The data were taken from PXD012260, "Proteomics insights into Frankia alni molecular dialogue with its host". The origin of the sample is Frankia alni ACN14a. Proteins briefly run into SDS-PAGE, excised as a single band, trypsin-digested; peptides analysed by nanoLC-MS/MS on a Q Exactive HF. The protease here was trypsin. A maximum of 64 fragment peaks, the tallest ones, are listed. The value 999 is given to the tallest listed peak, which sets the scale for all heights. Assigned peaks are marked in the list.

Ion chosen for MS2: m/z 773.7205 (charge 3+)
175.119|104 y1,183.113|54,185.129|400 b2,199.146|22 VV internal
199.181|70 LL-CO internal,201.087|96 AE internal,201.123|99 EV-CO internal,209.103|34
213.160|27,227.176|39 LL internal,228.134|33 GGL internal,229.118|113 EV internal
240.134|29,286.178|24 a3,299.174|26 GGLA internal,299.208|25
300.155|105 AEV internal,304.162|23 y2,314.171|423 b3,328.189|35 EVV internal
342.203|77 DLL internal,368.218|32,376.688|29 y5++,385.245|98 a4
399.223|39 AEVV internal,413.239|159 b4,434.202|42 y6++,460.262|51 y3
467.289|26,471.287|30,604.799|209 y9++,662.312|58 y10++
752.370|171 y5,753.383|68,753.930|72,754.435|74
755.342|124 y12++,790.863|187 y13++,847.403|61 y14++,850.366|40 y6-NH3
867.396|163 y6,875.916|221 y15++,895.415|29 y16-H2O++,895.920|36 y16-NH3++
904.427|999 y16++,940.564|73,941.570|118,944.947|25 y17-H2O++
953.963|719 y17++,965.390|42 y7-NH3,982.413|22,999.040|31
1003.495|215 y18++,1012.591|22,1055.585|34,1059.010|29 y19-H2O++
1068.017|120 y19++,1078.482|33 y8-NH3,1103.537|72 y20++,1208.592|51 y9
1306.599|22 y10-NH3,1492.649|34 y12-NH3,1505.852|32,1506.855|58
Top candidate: LAEVVGGLAGEDLLDDYERER - 99%
Mods: none
Formula: C99H159N27O37
Calculated mass: 2318.1390 Da
Backbone bonds with an ion: 16 of 20
Taxon: Frankia alni
Measured neutral mass: 2318.140 Da
Order not shown by the fragments: G10-E11, L13-D15, Y17-E18